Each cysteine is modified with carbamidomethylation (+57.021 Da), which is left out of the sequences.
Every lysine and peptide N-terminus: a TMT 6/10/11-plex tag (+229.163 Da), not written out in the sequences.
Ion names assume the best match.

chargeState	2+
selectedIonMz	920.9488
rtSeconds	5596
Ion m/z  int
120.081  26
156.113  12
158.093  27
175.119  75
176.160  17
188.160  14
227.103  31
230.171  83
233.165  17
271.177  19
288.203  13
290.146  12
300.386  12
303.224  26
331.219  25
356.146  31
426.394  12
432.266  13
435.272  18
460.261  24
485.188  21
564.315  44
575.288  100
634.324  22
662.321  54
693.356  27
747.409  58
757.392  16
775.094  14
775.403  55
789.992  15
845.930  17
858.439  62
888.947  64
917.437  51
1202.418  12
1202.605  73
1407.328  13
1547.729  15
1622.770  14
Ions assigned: [(120.081, "imm. F"), (158.093, "y1-17"), (175.119, "y1"), (227.103, "int(PE)"), (230.171, "tag ion"), (271.177, "y2-17"), (288.203, "y2"), (303.224, "a1"), (331.219, "b1"), (356.146, "int(PEE)"), (432.266, "a2"), (435.272, "y3"), (460.261, "b2"), (485.188, "int(PEEE)"), (564.315, "y4"), (575.288, "b3"), (634.324, "a4"), (662.321, "b4"), (693.356, "y5"), (747.409, "a5"), (757.392, "b5-18"), (775.403, "b5"), (858.439, "b6-64"), (888.947, "precursor-64^2"), (1202.605, "y10-64")]
Ranking:
1. TEDSLM(ox)PEEEFLR (prob. 99%)
PTMs: oxidation on M6 | Chemical formula: C76[13C]4H126N17[15N]O29S | Calculated monoisotopic mass: 1839.8763 Da | Matched intensity: 80% | Cleavages seen: 10 of 12 | From protein: Splicing factor 3A subunit 1 (Sf3a1, Q8K4Z5) | Species: Mus musculus | Observed mass: 1839.883 Da

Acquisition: Sample: Mus musculus. Conditions of this sample: material: spinal cord, Triton X-100 insoluble fraction; extract: 0.5% Triton X-100 insoluble fraction. The digesting enzyme was trypsin. For these measurements the instrument was Orbitrap Fusion Lumos.